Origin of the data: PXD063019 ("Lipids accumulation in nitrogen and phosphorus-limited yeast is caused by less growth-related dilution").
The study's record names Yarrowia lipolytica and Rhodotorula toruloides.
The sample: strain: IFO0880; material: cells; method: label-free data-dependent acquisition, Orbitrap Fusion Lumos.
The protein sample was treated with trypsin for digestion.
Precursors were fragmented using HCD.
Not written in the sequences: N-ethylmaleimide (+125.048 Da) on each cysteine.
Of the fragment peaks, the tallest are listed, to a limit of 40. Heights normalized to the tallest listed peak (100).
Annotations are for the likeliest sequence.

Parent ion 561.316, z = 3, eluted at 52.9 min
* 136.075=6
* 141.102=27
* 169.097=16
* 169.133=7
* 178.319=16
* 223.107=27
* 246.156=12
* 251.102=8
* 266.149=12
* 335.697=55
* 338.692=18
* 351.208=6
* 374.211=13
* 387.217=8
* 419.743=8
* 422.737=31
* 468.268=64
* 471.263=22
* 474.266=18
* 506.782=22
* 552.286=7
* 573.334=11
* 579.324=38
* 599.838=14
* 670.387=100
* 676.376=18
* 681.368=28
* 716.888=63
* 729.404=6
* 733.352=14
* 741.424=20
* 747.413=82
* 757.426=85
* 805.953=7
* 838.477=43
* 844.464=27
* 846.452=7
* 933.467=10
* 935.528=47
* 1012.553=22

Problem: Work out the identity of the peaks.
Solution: 141.102 is a(2) | 169.097 is b(2) | 246.156 is y(2) | 266.149 is b(3) | 335.697 is y(6)²⁺ | 374.211 is b(7)²⁺ | 419.743 is y(8)²⁺ | 422.737 is b(8)²⁺ | 468.268 is y(9)²⁺ | 471.263 is b(9)²⁺ | 474.266 is y(4) | 506.782 is b(10)²⁺ | 573.334 is y(5) | 579.324 is internal PRIPD | 670.387 is y(6) | 676.376 is internal PPRIPD | 729.404 is b(7)-H2O | 741.424 is y(7) | 747.413 is b(7) | 757.426 is y(14)²⁺ | 805.953 is y(15)²⁺ | 838.477 is y(8) | 844.464 is b(8) | 935.528 is y(9) | 1012.553 is b(10)

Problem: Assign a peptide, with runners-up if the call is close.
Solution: APPRIPDPPAPVVEAR
Certainty: very strong, 99%

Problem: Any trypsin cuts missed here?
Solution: 1, on the C-terminal side of R4.

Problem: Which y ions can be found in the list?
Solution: y2, y4, y5, y6, y7, y8, y9, y14 and y15.

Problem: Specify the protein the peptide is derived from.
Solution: Vta1 like-domain containing protein (AAT19DRAFT_14056, A0A2T0AAI8, Rhodotorula toruloides), residues 337 to 352 (other genes whose proteins hold it: 1).

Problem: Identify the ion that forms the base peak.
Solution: m/z: 670.387 | Ion: y(6) | Description: the last 6 residues (PVVEAR), charge 1+